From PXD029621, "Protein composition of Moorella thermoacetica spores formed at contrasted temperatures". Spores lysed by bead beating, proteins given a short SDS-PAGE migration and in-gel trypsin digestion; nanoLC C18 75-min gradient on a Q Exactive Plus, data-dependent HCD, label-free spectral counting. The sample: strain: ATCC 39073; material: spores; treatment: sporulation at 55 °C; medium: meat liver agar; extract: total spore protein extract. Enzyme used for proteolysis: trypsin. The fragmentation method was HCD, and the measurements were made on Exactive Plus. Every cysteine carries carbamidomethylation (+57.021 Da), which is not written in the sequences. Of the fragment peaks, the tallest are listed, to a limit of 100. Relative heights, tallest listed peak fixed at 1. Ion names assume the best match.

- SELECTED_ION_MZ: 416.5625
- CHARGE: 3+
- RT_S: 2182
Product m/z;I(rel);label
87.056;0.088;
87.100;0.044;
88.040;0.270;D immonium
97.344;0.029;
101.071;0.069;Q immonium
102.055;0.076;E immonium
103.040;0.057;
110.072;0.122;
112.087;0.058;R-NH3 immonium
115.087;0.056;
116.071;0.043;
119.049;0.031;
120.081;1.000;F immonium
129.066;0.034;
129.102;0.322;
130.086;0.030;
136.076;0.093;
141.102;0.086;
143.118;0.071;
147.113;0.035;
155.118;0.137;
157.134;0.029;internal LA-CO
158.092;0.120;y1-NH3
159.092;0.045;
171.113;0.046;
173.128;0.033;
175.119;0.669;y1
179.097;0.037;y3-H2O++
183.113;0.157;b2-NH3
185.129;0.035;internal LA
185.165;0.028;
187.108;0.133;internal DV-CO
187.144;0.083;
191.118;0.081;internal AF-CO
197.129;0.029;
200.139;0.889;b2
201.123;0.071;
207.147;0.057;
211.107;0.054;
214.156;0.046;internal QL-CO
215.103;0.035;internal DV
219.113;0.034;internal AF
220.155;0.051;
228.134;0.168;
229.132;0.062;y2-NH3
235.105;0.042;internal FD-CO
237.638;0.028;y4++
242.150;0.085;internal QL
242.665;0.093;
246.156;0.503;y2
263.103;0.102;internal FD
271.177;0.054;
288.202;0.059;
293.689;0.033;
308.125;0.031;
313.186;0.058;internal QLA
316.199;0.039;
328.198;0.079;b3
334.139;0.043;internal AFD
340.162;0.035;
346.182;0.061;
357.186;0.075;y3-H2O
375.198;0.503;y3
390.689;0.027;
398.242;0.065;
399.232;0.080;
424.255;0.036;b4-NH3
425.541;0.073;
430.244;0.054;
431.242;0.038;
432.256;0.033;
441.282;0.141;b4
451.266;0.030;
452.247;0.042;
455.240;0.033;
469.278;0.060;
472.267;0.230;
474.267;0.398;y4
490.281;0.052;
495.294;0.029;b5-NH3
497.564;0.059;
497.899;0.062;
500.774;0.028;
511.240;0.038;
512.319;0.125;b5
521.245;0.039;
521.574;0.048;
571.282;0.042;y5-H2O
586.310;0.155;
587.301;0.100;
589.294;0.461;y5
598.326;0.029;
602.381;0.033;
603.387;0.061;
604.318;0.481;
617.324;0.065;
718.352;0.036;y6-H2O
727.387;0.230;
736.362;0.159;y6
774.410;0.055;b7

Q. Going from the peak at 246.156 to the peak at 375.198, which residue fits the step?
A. The separation is 129.042, consistent with glutamate (E) at residue mass 129.043.

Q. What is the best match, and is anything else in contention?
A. AKQLAFDVEAR
Estimated probability: 99%
Alternatives: none found

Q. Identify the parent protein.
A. Chaperonin GroEL 1 (groEL1, Q2RL13), residues 3 to 13 (shared; other genes: 1).

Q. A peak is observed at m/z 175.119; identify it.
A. The ion at m/z 175.119 is y1, corresponding to the last residue (R), charge 1+.

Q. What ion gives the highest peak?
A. The ion F immonium accounts for m/z 120.081: the immonium ion of phenylalanine.